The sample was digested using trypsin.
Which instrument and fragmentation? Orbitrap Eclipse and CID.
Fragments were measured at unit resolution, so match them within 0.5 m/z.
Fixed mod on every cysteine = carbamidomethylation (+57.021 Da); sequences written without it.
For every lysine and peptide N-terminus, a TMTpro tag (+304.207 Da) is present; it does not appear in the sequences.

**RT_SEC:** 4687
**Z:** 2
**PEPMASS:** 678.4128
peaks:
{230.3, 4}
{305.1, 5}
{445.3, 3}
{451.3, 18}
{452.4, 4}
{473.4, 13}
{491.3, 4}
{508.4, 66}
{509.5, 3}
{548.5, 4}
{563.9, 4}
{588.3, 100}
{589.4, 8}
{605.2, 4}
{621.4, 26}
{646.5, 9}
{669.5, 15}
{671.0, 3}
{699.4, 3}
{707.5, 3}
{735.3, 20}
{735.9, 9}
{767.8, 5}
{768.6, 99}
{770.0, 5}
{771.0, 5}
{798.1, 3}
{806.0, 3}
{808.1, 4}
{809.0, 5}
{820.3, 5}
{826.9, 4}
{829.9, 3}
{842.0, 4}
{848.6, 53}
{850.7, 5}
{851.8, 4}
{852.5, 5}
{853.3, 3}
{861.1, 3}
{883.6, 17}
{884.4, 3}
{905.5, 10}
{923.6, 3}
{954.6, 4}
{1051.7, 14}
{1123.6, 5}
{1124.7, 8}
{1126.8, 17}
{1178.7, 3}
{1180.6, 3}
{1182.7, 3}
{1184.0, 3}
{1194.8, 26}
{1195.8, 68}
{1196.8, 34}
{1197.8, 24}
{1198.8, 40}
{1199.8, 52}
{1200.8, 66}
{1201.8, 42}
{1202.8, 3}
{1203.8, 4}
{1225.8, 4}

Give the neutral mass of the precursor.
Multiplying (m/z − 1.00728) by 2 gives a neutral mass of 1354.811 Da.

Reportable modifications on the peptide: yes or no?
No.

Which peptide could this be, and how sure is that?
PADFIGK
Match probability: 90%

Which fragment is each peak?
588.3 (b3), 768.6 (y4), 508.4 (y2), 848.6 (b5), 621.4 (y3), 735.3 (b4), 451.3 (y1), 883.6 (y5), 669.5 (prec-H2O 2+), 473.4 (b2), 905.5 (b6), 589.4 (b3 13C), 452.4 (y1 13C), 491.3 (y2-NH3), 954.6 (y6), 707.5 (a4), 445.3 (a2), 884.4 (y5 13C), 509.5 (y2 13C)

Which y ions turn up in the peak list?
y1, y2, y3, y4, y5 and y6.